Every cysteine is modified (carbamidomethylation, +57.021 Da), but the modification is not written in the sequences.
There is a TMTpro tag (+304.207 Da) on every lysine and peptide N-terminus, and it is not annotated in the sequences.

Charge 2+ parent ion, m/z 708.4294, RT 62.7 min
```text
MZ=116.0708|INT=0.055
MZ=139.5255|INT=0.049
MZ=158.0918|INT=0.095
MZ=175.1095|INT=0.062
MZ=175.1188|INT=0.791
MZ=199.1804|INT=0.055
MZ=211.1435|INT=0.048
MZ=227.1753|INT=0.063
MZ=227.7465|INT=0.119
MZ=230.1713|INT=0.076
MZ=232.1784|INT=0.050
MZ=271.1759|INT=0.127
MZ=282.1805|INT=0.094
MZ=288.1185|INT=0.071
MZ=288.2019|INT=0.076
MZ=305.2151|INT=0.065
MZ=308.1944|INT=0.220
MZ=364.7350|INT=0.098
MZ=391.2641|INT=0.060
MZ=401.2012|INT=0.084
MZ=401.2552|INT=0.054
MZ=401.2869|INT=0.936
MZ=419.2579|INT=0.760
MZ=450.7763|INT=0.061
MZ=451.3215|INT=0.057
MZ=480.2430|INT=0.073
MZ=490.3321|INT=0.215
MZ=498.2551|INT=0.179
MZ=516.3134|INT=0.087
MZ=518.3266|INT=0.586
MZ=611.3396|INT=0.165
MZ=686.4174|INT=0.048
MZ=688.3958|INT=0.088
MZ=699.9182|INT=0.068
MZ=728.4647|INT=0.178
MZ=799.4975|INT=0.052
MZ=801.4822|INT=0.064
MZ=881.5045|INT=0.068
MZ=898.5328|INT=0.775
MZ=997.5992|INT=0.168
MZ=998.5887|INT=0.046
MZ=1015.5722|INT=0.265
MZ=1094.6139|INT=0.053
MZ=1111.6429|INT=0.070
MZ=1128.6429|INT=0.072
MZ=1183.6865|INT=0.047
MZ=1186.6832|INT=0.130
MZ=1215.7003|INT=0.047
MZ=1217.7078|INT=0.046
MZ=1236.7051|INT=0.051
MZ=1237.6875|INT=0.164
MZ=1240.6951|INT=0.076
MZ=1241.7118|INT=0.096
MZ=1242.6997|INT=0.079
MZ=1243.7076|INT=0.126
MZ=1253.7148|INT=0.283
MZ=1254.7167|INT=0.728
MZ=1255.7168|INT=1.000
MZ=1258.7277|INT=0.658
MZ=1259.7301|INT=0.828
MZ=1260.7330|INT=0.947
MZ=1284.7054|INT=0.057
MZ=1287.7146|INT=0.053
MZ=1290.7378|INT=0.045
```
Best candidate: NVPLATDLIR (confidence 99%)
PTMs: only the fixed ones | Molecular formula: C57[13C]7H111N15[15N]2O18 | Mass error: -1.8 ppm | Matched intensity: 49% | Bonds covered: 9 of 9 | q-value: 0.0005 | Protein match: Cyclin-G1 (CCNG1, P51959) | Species: Homo sapiens | Measured neutral mass: 1414.844 Da | Stretches of unproven order: none
Fragment assignments: 175.1188 is y1; 288.2019 is y2; 401.2869 is y3; 516.3134 is y4; 688.3958 is y6; 801.4822 is y7; 898.5328 is y8; 997.5992 is y9; 419.2579 is b1; 518.3266 is b2; 728.4647 is b4; 799.4975 is b5; 1015.5722 is b7; 1128.6429 is b8; 158.0918 is y1-NH3; 271.1759 is y2-NH3; 881.5045 is y8-NH3; 1111.6429 is b8-NH3; 391.2641 is a1; 490.3321 is a2; 699.9182 is parent-NH3++; 199.1804 is internal LI-CO; 211.1435 is internal PL; 227.1753 is internal LI; 282.1805 is internal PLA; 288.1185 is internal ATD; 401.2012 is internal LATD; 498.2551 is internal PLATD; 611.3396 is internal PLATDL; 305.2151 is tag ion

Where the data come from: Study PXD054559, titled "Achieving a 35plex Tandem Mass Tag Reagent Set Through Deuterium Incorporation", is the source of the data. Sampled organism(s): Homo sapiens. The sample: material: cells. Proteins were proteolysed with trypsin. Fragmented using HCD.